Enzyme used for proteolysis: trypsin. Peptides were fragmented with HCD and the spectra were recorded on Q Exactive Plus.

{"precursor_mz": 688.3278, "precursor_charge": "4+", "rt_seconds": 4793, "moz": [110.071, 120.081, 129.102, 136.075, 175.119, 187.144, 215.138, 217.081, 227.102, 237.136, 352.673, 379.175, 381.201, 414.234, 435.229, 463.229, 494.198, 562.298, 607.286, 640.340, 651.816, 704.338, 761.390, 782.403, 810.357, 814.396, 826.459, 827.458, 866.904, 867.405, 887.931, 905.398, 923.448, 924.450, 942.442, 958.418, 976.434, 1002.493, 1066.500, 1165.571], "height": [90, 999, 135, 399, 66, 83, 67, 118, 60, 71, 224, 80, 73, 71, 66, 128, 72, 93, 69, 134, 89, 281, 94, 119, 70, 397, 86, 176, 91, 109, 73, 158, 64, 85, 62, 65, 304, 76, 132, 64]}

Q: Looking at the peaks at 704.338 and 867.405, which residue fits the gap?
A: Measured gap 163.067 versus residue mass 163.063: a match to tyrosine (Y).

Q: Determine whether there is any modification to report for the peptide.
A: Yes, oxidation on M23.

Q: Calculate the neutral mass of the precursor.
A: It comes to 2749.282 Da, via (m/z − 1.00728) × 4.

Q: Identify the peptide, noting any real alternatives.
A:
- KVEDFGDGGAFPEVHVAQYPLDM(+15.99)GR (prob. 99%)

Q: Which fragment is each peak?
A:
110.071 imm H
120.081 imm F
136.075 imm Y
175.119 y1
227.102 PE internal
237.136 VH internal
352.673 y6(2+)
379.175 y3
463.229 PEVH internal
494.198 y4
562.298 PEVHV internal
607.286 y5
640.340 y6-CH4SO
651.816 y11(2+)
704.338 y6
782.403 y14-CH4SO(2+)
814.396 y14(2+)
867.405 y7
887.931 y15(2+)
905.398 b9
923.448 y16(2+)
942.442 b18(2+)
958.418 b10-H2O
976.434 b10
1002.493 y9-CH4SO
1066.500 y9
1165.571 y10

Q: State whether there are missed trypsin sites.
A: Number missed: 1, directly after K1.

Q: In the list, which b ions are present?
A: b9, b10 and b18.

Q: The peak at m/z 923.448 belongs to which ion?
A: Peak m/z 923.448 -> y16(2+): the last 16 residues (AFPEVHVAQYPLDMGR), charge 2+.

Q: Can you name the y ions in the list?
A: y1, y3, y4, y5, y6, y7, y9, y10, y11, y14, y15 and y16.